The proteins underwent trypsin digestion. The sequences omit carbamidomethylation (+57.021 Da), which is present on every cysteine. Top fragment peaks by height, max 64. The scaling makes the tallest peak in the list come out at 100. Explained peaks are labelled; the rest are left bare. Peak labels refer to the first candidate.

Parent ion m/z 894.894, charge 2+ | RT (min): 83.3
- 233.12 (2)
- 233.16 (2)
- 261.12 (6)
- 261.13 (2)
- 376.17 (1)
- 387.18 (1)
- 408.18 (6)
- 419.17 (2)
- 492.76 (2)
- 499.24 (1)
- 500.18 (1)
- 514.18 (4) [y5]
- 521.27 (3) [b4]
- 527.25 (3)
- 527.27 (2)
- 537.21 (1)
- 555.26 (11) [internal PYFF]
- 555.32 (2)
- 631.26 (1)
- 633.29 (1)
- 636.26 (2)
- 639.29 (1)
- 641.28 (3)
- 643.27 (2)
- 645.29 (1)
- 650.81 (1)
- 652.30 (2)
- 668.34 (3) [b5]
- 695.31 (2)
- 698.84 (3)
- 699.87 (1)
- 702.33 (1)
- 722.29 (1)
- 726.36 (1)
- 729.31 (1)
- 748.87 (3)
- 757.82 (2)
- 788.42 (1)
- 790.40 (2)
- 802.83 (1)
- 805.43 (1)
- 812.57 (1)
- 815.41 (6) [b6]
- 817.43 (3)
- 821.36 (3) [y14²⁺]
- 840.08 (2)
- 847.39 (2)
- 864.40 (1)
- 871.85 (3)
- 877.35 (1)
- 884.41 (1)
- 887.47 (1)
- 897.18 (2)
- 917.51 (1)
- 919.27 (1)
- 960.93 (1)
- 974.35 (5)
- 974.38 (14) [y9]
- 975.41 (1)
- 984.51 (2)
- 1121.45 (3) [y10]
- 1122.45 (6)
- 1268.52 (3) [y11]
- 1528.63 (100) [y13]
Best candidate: FLPYFFPDTFHEGGD
Certainty: 0.99
Other possibilities: -
Modified residues: none
Molecular formula: C88H109N17O24
Calculated monoisotopic mass: 1787.7831 Da
Backbone bonds with an ion: 6 of 14
Neutral mass: 1787.773 Da
Order taken from the database: P3-Y4, P7-F10, H11-D15